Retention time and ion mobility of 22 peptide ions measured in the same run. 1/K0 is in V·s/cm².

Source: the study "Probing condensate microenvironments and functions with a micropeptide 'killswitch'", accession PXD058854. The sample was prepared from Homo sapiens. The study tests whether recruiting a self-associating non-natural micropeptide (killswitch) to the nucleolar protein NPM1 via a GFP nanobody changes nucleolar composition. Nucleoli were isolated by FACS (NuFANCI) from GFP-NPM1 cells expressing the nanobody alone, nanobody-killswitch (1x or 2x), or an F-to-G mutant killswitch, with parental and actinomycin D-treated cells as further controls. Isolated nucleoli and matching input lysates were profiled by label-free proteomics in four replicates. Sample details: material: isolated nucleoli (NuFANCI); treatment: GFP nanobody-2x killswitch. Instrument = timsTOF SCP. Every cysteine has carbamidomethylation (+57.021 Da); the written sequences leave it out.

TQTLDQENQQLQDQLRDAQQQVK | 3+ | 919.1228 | 36.2 min | 1.017
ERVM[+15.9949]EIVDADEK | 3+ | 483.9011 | 25.8 min | 0.765
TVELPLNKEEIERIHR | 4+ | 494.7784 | 32.2 min | 0.749
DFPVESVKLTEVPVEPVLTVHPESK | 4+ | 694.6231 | 49.1 min | 0.982
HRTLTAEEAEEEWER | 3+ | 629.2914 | 24.2 min | 0.844
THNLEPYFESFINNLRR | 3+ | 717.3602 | 50.3 min | 0.988
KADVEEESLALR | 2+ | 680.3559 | 24.1 min | 0.960
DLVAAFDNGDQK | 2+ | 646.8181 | 31.9 min | 0.954
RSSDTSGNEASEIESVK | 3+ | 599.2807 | 18.3 min | 0.858
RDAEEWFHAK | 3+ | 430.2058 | 21.6 min | 0.748
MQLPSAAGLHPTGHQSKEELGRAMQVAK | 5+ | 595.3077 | 30.4 min | 0.908
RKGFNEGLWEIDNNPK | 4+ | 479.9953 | 30.9 min | 0.793
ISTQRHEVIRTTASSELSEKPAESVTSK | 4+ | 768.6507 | 20.4 min | 0.988
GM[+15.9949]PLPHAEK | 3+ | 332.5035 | 11.9 min | 0.698
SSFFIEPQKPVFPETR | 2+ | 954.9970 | 41.7 min | 1.187
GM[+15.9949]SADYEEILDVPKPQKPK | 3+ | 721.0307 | 33.2 min | 0.888
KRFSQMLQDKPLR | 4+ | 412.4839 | 20.9 min | 0.754
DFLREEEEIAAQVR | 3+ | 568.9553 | 43.5 min | 0.837
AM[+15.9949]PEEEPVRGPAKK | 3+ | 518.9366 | 11.6 min | 0.781
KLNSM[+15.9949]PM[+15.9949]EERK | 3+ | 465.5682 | 10.6 min | 0.725
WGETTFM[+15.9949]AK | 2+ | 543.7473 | 25.2 min | 0.843
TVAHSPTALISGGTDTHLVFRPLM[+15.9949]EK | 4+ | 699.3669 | 39.7 min | 0.966